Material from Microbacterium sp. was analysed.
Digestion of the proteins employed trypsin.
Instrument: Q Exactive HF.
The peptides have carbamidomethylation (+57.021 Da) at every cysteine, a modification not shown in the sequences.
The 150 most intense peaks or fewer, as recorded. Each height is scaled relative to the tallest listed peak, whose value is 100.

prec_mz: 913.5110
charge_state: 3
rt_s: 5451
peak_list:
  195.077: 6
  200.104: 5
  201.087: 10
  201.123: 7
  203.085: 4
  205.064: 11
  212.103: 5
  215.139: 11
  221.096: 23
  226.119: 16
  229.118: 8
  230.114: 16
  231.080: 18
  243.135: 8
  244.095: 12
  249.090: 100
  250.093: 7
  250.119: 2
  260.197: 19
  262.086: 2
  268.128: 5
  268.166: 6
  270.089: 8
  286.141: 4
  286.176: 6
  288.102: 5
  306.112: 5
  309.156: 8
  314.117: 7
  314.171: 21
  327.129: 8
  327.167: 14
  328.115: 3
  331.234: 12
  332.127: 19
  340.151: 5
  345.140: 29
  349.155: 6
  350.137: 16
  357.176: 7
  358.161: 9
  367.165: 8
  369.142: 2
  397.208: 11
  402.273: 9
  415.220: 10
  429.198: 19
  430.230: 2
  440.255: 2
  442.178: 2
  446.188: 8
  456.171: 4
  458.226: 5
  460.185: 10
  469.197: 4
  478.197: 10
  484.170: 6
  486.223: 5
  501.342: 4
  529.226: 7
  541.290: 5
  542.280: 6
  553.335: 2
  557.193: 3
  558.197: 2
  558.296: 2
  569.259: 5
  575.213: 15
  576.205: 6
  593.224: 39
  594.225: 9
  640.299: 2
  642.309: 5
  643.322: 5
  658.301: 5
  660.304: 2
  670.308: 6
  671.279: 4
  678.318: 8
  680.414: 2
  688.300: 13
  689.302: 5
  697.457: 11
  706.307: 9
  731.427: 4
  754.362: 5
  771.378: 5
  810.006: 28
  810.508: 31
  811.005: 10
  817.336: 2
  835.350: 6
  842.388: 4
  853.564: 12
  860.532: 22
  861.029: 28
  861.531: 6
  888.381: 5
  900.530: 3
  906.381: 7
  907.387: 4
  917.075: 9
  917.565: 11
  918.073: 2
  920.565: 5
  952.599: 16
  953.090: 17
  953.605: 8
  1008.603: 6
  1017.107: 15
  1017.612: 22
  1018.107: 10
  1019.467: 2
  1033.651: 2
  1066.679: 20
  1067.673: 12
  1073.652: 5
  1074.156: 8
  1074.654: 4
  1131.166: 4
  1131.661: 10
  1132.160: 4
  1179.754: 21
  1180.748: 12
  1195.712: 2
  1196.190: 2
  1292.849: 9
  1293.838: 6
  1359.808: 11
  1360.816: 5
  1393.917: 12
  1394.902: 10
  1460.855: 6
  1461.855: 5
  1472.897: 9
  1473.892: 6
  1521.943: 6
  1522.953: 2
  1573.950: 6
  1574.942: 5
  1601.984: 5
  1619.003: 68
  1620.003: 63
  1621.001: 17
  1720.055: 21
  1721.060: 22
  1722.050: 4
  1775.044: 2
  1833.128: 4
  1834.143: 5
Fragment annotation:
* 260.20 = y2
* 331.23 = y3
* 402.27 = y4
* 501.34 = y5
* 697.46 = y7
* 853.56 = y8
* 1066.68 = y10
* 1179.75 = y11
* 1292.85 = y12
* 1521.94 = y14
* 1619.00 = y15
* 810.01 = y15++
* 1720.06 = y16
* 860.53 = y16++
* 1833.13 = y17
* 917.08 = y17++
* 952.60 = y18++
* 1017.11 = y19++
* 1073.65 = y20++
* 1131.17 = y21++
* 249.09 = b2
* 350.14 = b3
* 478.20 = b4
* 593.22 = b5
* 706.31 = b6
* 835.35 = b7
* 906.38 = b8
* 1019.47 = b9
* 1601.98 = y15-NH3
* 1008.60 = y19-NH3++
* 231.08 = b2-H2O
* 286.14 = b3-CH4SO
* 332.13 = b3-H2O
* 460.19 = b4-H2O
* 529.23 = b5-CH4SO
* 575.21 = b5-H2O
* 576.21 = b5-NH3
* 642.31 = b6-CH4SO
* 688.30 = b6-H2O
* 817.34 = b7-H2O
* 842.39 = b8-CH4SO
* 888.38 = b8-H2O
* 221.10 = a2
* 201.09 = EA internal
* 201.12 = DI-CO internal
* 212.10 = TQ-H2O internal
* 215.14 = IT internal
* 226.12 = PQ internal
* 229.12 = DI internal
* 230.11 = TQ internal
* 243.14 = IE internal
* 244.10 = QD internal
* 268.17 = AIT-H2O internal
* 286.18 = AIT internal
* 309.16 = TPQ-H2O internal
* 314.17 = IEA internal
* 327.13 = TQD-H2O internal
* 327.17 = TPQ internal
* 340.15 = DIE-H2O internal
* 345.14 = TQD internal
* 357.18 = QDI internal
* 358.16 = DIE internal
* 415.22 = EAIT internal
* 429.20 = DIEA internal
* 446.19 = TTQD internal
* 458.23 = TQDI internal
* 486.22 = QDIE internal
* 553.34 = PQTLI internal
* 250.09 = b2 isotope
* 594.23 = b5 isotope
* 689.30 = b6-H2O isotope
* 810.51 = y15++ isotope
* 811.01 = y15++ 2nd isotope
* 861.03 = y16++ isotope
* 861.53 = y16++ 2nd isotope
* 907.39 = b8 isotope
* 1017.61 = y19++ isotope
* 1018.11 = y19++ 2nd isotope
* 1074.16 = y20++ isotope
* 1074.65 = y20++ 2nd isotope
* 1131.66 = y21++ isotope
* 1132.16 = y21++ 2nd isotope
* 1180.75 = y11 isotope
* 1522.95 = y14 isotope
* 1620.00 = y15 isotope
* 1621.00 = y15 2nd isotope
* 1721.06 = y16 isotope
* 1722.05 = y16 2nd isotope
* 1834.14 = y17 isotope
Possible sequences: {"M[+15.9949]TTQDIEAITPQTLINVRPVVAAIK": "99%"}
Modified residues: oxidation on M1
Monoisotopic mass: 2737.5048 Da
Share of listed intensity explained: 78%